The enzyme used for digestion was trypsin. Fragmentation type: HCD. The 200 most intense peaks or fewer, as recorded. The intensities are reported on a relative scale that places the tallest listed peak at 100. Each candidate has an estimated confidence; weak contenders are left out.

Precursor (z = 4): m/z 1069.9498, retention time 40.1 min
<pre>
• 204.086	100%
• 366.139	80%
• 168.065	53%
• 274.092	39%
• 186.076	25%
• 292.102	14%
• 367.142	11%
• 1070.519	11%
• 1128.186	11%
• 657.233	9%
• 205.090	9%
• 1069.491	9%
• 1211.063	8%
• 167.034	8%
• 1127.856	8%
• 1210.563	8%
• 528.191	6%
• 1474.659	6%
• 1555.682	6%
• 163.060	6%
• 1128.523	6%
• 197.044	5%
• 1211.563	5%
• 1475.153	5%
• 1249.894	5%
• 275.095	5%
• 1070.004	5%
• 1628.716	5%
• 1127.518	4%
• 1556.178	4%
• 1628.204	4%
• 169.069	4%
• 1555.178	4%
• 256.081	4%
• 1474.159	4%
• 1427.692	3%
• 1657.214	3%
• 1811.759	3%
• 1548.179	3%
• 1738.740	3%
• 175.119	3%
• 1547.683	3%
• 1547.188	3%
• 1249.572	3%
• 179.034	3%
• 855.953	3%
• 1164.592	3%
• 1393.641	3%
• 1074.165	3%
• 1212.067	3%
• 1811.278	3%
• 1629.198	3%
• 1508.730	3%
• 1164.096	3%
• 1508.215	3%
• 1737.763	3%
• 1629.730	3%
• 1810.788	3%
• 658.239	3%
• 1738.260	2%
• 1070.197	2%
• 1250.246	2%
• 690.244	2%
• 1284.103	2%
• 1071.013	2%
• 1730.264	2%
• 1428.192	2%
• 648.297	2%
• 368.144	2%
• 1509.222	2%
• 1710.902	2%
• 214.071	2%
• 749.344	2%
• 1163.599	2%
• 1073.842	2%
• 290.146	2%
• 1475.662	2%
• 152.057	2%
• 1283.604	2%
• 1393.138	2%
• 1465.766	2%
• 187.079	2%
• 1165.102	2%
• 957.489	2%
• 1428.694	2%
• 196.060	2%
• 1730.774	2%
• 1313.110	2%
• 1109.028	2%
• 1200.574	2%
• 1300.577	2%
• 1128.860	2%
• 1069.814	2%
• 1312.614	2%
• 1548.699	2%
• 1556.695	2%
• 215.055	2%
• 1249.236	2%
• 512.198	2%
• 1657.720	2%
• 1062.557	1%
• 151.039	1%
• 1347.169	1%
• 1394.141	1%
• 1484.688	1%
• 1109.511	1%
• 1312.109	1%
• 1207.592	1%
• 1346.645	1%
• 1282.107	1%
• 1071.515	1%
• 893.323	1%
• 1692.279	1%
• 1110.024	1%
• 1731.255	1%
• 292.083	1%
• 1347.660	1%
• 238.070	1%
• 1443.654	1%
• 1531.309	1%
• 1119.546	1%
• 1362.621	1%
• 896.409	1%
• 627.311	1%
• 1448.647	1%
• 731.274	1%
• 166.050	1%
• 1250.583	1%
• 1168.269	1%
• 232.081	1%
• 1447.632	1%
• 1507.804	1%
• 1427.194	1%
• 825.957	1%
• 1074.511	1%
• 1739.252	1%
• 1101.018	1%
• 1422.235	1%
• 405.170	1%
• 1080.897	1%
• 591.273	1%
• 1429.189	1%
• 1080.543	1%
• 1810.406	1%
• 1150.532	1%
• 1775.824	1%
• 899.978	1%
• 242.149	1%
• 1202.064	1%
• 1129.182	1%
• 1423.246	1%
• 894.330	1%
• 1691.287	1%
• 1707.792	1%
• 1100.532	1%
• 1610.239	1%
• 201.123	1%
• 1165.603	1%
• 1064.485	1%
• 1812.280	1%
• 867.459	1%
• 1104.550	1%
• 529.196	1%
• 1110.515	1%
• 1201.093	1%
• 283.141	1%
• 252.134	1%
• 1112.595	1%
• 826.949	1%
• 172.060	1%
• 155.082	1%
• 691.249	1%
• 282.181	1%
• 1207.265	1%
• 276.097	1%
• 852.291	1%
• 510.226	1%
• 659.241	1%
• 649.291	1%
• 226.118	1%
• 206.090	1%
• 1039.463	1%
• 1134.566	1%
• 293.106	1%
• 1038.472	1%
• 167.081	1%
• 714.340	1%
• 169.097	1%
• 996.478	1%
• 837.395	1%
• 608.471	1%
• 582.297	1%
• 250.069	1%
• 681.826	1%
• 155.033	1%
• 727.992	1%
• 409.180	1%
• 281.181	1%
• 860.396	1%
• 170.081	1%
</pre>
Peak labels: [(168.07, "oxonium HexNAc-2H2O"), (169.07, "oxonium HexNAc-2H2O isotope"), (175.12, "y1"), (186.08, "oxonium HexNAc-H2O"), (187.08, "oxonium HexNAc-H2O isotope"), (204.09, "oxonium HexNAc"), (205.09, "oxonium HexNAc isotope"), (242.15, "internal QL"), (274.09, "oxonium NeuAc-H2O"), (275.10, "oxonium NeuAc-H2O isotope"), (276.10, "oxonium NeuAc-H2O 2nd isotope"), (290.15, "y2"), (292.10, "oxonium NeuAc"), (293.11, "oxonium NeuAc isotope"), (366.14, "oxonium HexHexNAc"), (367.14, "oxonium HexHexNAc isotope"), (368.14, "oxonium HexHexNAc 2nd isotope"), (405.17, "y3"), (512.20, "oxonium HexHexNAcFuc"), (528.19, "oxonium Hex2HexNAc"), (529.20, "oxonium Hex2HexNAc isotope"), (591.27, "y5"), (627.31, "b8-H2O"), (648.30, "y6"), (657.23, "oxonium HexHexNAcNeuAc"), (658.24, "oxonium HexHexNAcNeuAc isotope"), (659.24, "oxonium HexHexNAcNeuAc 2nd isotope"), (749.34, "y7"), (896.41, "y8"), (1109.03, "Y0²⁺"), (1210.56, "Y1²⁺"), (1211.06, "Y1²⁺ isotope"), (1211.56, "Y1²⁺ 2nd isotope"), (1212.07, "Y1²⁺ 3rd isotope"), (1283.60, "Y1+Fuc²⁺"), (1284.10, "Y1+Fuc²⁺ isotope"), (1312.11, "Y2²⁺"), (1312.61, "Y2²⁺ isotope"), (1313.11, "Y2²⁺ 2nd isotope"), (1393.14, "Y3²⁺"), (1393.64, "Y3²⁺ isotope"), (1394.14, "Y3²⁺ 2nd isotope"), (1474.16, "Y4²⁺"), (1474.66, "Y4²⁺ isotope"), (1475.15, "Y4²⁺ 2nd isotope"), (1475.66, "Y4²⁺ 3rd isotope"), (1555.18, "Y5²⁺"), (1555.68, "Y5²⁺ isotope"), (1556.18, "Y5²⁺ 2nd isotope")]
First choice: SLGSGGSVSQLFSN(HexNAc4Hex5Fuc1NeuAc1)FTGSVDDR - strong, 90%
Mods: an N-glycan of composition HexNAc4Hex5Fuc1NeuAc1 on N14; Chemical formula: C172H274N32O93; Intensity explained: 61%; Observed mass: 4275.770 Da; Order not shown by the fragments: S1-N14, S18-V19